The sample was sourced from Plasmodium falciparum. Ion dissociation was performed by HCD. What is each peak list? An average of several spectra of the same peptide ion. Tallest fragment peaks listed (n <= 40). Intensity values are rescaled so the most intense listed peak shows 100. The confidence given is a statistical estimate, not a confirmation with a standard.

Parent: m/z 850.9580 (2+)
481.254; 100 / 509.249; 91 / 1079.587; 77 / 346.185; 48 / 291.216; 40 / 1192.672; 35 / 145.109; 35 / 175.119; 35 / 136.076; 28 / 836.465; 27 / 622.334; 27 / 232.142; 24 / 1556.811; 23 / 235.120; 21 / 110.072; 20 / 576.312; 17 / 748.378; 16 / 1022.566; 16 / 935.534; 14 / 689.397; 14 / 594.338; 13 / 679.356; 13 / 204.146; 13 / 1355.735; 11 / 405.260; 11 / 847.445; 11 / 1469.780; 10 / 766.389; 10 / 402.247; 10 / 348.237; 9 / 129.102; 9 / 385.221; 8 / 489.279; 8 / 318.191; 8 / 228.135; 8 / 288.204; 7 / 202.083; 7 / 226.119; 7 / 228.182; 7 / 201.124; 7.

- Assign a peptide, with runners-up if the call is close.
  {"[iTRAQ4plex]-SNYLGSVFLSSNIR": "secure, 99%"}

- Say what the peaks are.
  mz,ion
136.076,imm. Y
145.109,cleaved tag
175.119,y1
201.124,LS internal
202.083,SN internal
204.146,a1
228.135,NI internal
232.142,b1
288.204,y2
318.191,a2
346.185,b2
385.221,y3-17
402.247,y3
481.254,a3
489.279,y4
509.249,b3
576.312,y5
594.338,a4
622.334,b4
679.356,b5
689.397,y6
748.378,b6-18
766.389,b6
836.465,y7
847.445,b7-18
935.534,y8
1022.566,y9
1079.587,y10
1192.672,y11
1355.735,y12
1469.780,y13

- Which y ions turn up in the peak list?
  y1, y2, y3, y4, y5, y6, y7, y8, y9, y10, y11, y12 and y13.

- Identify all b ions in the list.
  b1, b2, b3, b4, b5 and b6.